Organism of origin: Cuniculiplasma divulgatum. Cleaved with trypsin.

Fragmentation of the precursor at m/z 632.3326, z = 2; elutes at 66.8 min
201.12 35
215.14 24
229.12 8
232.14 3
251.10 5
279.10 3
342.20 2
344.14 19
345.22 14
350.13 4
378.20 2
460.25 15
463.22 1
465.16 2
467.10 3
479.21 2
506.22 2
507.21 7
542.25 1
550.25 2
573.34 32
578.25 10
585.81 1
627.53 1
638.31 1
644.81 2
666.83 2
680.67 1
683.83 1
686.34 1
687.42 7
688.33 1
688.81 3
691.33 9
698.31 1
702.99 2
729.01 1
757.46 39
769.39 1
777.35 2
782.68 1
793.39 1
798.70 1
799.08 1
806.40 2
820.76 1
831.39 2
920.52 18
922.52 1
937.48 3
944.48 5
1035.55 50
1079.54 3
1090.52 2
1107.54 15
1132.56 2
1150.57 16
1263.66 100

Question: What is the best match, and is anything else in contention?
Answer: DIDYAILDIGR [95%]

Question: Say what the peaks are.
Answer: 232.14 y2; 345.22 y3; 460.25 y4; 573.34 y5; 757.46 y7; 920.52 y8; 1035.55 y9; 229.12 b2; 344.14 b3; 507.21 b4; 578.25 b5; 691.33 b6; 201.12 a2; 479.21 a4; 1263.66 parent; 350.13 DYA internal; 463.22 IDYA internal

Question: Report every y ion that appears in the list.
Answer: y2, y3, y4, y5, y7, y8 and y9.

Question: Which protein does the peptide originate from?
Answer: Large ribosomal subunit protein uL18 (rpl18, A0A1N5VZP3), residues 92 to 102.